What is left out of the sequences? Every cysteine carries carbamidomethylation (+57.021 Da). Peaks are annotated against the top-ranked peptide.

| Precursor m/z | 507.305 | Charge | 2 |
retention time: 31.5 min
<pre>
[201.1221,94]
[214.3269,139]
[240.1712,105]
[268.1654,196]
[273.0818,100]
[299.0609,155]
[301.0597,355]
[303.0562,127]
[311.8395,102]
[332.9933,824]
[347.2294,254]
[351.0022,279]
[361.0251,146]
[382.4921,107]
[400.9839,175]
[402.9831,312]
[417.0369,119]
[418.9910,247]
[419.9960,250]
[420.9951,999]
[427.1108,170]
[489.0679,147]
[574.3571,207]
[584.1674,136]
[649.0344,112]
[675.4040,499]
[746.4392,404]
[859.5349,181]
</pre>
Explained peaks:
y(2) 347.23
y(5) 574.36
y(6) 675.40
y(7) 746.44
b(3) 268.17
a(3) 240.17
Best candidate: GPLATGGIK(lac)K (likely, 80%); alternatively GPLATGGIKK(lac) (unlikely, 5%)
These differ only in where the modification sits.

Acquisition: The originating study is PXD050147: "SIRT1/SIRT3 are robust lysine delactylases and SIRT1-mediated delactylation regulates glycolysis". The sample analysed here came from Homo sapiens. Recorded for this sample: strain: HepG2; material: cells; health: hepatoblastoma; genotype: SIRT1 knockout; extract: lysine lactylation peptide enrichment (pan anti-Kla). Enzymatic digestion was performed using trypsin. Fragmentation: HCD; instrument: Q Exactive HF.